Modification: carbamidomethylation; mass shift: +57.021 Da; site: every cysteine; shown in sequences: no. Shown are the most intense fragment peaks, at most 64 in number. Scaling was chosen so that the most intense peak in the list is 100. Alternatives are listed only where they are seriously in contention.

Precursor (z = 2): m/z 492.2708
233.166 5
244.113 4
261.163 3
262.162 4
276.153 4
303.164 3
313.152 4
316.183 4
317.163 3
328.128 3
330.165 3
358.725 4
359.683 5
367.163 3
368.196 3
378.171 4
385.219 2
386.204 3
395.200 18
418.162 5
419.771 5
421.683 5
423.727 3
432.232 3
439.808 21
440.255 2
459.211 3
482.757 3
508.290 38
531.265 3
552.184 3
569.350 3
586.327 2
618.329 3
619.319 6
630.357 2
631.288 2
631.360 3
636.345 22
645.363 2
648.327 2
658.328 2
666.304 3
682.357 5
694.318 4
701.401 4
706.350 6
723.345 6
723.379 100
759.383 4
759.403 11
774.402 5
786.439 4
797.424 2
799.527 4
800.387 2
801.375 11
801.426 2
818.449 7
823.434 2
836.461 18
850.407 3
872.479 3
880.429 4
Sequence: FLSQIGYR 99%
PTMs: none
Elemental formula: C46H70N12O12
Monoisotopic mass: 982.5236 Da
Error: +3.5 ppm
Intensity explained: 53%
Bond coverage: 5 of 7
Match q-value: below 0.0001
Species: Brucella abortus
Stretches of unproven order: G6-R8
What each peak is: y6+ (723.379); y4+ (508.290); y5+ (636.345); y3+ (395.200); y7+ (836.461); y7-H2O+ (818.449); y6-NH3+ (706.350); y5-NH3+ (619.319); a2+ (233.166); y3-NH3+ (378.171); b2+ (261.163); internal-SQIG (386.204)

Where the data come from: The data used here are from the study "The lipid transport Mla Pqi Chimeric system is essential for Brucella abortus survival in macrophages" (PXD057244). Origin (species): Brucella abortus. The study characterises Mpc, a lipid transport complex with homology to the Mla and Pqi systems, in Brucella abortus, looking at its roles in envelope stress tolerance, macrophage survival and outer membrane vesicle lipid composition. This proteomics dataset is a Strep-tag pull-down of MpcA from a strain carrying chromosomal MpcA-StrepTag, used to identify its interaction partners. The sample: material: cell lysate; extract: Strep-tag affinity pull-down of MpcA (MagStrep XT beads). Proteins were digested with trypsin. Spectra were acquired on timsTOF Pro.